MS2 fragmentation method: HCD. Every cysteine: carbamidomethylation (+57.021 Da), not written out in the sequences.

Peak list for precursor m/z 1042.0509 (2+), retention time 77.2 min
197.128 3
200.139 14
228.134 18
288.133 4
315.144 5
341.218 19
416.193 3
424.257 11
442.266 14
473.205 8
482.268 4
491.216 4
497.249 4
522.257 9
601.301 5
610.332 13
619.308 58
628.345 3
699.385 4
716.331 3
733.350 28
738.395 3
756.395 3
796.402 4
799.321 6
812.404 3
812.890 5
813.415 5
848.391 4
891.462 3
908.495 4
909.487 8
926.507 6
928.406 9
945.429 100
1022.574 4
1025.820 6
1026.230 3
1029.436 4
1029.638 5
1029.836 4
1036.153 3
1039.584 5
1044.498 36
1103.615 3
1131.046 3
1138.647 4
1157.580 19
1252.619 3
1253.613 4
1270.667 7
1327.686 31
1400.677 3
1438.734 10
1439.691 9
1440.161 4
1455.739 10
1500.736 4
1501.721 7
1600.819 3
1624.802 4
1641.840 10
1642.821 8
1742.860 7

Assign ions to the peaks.
522.257 = y4; 619.308 = y5 +P; 733.350 = y6 +N; 945.429 = y8 +PD; 1044.498 = y9 +V; 1157.580 = y10 +I; 1270.667 = y11 +L; 1327.686 = y12 +G; 1455.739 = y13 +Q; 1641.840 = y14 +W; 1742.860 = y15 +T; 228.134 = b2 +NL; 341.218 = b3 +L; 442.266 = b4 +T; 628.345 = b5 +W; 756.395 = b6 +Q; 813.415 = b7 +G; 926.507 = b8 +L; 1039.584 = b9 +I; 1138.647 = b10 +V; 601.301 = y5-H2O; 716.331 = y6-NH3; 928.406 = y8-NH3; 1438.734 = y13-NH3; 1624.802 = y14-NH3; 812.404 = y14-H2O++; 424.257 = b4-H2O; 610.332 = b5-H2O; 738.395 = b6-H2O; 796.402 = b7-NH3; 908.495 = b8-H2O; 909.487 = b8-NH3; 1022.574 = b9-NH3; 200.139 = a2; 197.128 = internal-VP; 288.133 = internal-TW; 315.144 = internal-WQ; 416.193 = internal-TWQ; 473.205 = internal-PPYD

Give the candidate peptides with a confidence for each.
1. NLLTWQGLIVPDNPPYDK 0.99